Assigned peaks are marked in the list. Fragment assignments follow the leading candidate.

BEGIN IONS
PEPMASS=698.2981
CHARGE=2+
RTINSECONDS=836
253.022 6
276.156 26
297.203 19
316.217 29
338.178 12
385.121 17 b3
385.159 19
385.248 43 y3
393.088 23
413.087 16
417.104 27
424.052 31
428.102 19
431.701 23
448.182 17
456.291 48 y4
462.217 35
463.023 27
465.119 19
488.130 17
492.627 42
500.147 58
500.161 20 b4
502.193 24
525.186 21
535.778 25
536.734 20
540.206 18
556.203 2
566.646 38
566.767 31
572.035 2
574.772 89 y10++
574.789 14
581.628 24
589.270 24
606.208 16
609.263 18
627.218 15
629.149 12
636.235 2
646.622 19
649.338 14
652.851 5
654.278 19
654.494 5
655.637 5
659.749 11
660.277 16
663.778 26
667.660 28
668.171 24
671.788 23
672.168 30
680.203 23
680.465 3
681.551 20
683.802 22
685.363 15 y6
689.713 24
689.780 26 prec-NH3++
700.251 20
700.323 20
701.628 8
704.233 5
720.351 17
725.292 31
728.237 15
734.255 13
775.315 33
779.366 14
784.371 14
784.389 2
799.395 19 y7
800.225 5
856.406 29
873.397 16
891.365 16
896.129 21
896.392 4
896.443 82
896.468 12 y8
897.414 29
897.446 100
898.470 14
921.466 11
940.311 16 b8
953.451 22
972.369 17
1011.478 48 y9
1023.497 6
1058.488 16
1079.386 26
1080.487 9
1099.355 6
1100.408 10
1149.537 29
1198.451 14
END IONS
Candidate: SC(cam)HDPNNDAPLR, probability 99%
PTMs: carbamidomethylation on C2
Precursor mass error: -12.9 ppm
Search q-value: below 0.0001
Observed mass: 1394.582 Da
Order taken from the database: S1-C2, N7-D8, P10-R12

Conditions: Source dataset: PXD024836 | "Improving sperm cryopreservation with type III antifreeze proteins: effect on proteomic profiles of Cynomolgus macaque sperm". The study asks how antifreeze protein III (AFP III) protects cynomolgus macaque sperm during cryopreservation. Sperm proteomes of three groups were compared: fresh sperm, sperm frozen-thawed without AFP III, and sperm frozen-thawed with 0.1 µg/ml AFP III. The peptides come from proteins digested with trypsin. Analysis was carried out on timsTOF Pro.